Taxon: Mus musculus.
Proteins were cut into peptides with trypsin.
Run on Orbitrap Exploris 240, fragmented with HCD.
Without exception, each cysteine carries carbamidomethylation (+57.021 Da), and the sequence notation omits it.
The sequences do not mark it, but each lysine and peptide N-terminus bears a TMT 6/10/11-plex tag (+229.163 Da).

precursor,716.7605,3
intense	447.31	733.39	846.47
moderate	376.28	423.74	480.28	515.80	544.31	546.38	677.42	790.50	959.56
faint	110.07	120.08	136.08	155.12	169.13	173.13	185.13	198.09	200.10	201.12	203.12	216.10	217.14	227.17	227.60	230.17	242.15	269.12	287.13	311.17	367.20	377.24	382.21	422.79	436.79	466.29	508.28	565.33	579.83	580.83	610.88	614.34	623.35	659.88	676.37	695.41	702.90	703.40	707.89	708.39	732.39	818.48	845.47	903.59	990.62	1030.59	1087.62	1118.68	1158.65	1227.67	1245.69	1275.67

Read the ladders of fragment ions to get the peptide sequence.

The precursor m/z of 716.7605 at charge 3+ translates to a neutral mass of 2147.260 Da.

y series | from C-terminus | start H2O + H+ (19.018):
y1 376.28: +357.26 = K(+229.16)
y2 447.31: +71.03 = A
y3 546.38: +99.07 = V
y4 677.42: +131.04 = M
y5 790.50: +113.08 = L/I
y6 903.59: +113.09 = L/I
y7 990.62: +87.03 = S
y? 1118.68: +128.06 = a gap that could be Q, or A + G
From the last y ion to the intact peptide (MH+): 1029.59 = a gap (residues unknown)

Reading from the N-terminal end, the b series starts at a proton (1.007):
b1 377.24: +376.23 = F with the terminal +229.16
b2 508.28: +131.04 = M
b4 676.37: +168.09 = a gap that could be A + P
b5 733.39: +57.02 = G
b6 846.47: +113.08 = L/I
b7 959.56: +113.09 = L/I
b8 1030.59: +71.03 = A
b9 1087.62: +57.03 = G
b10 1158.65: +71.03 = A
b11 1245.69: +87.04 = S

These singly charged ions give only part of the sequence: FM<gap 168.09>GLLAGASLLMVAK. I and L are not distinguished.

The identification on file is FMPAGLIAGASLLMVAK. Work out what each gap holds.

168.09: PA, 168.090 by calculation
Peptide mass: 2147.262 Da (calculated).

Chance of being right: 0.99
Peaks accounted for:
y1 376.28
y2 447.31
y3 546.38
y4 677.42
y5 790.50
y6 903.59
y7 990.62
y9 1118.68
b1 377.24
b2 508.28
b4 676.37
b5 733.39
b6 846.47
b7 959.56
b8 1030.59
b9 1087.62
b10 1158.65
b11 1245.69
b11-H2O 1227.67
a2 480.28
a6 818.48
internal-SL-CO 173.13
internal-IA 185.13
internal-GAS-H2O 198.09
internal-AGA 200.10
internal-SL 201.12
internal-GAS 216.10
internal-LI 227.17
internal-AGL 242.15
internal-AGAS 287.13
F immonium 120.08
intact tag 230.17